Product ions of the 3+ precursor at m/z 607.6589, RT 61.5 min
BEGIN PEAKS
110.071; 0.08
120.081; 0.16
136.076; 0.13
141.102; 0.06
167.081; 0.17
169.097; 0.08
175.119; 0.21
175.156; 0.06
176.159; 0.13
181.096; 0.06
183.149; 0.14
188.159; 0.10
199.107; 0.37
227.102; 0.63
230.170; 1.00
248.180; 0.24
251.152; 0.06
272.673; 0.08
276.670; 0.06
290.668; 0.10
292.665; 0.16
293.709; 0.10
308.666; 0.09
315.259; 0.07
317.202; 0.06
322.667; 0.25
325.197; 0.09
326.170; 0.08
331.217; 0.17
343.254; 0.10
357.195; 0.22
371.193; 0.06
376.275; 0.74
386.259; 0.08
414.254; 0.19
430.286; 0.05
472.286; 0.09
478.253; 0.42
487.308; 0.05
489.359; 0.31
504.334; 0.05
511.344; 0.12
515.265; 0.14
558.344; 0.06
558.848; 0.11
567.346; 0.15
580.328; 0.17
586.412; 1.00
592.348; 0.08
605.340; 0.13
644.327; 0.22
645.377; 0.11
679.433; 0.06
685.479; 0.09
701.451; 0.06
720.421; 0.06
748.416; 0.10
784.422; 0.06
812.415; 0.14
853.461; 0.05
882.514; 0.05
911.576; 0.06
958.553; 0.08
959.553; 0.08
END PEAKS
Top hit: [+229.1629]-TM[+15.9949]PS[+79.9663]PAPEVPLK[+229.1629], 99%
PTMs: a TMT 6/10/11-plex tag on the N-terminus, oxidation on M2, phosphorylation on S4 and a TMT 6/10/11-plex tag on K12
Molecular formula: C73[13C]8H136N15[15N]2O25PS
Theoretical neutral mass: 1819.9561 Da
Precursor mass error: -0.7 ppm
Matched intensity: 43%
Bond coverage: 7 of 11
Taxon: Homo sapiens
Observed mass: 1819.955 Da
Specificity: one end was not made by the enzyme
Ion assignments:
y1	376.275
y2	489.359
y3	586.412
y3++	293.709
y4	685.479
y6	911.576
b1	331.217
b2	478.253
b2-CH4SO	414.254
b4-H3PO4	644.327
b6-H3PO4	812.415
internal-PEV	326.170
whole tag	230.170

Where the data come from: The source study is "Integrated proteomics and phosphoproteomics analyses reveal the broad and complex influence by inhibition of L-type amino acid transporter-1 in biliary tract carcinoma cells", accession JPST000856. The biological source of the sample is Homo sapiens. Protein cleavage by trypsin. Data acquired on Q Exactive.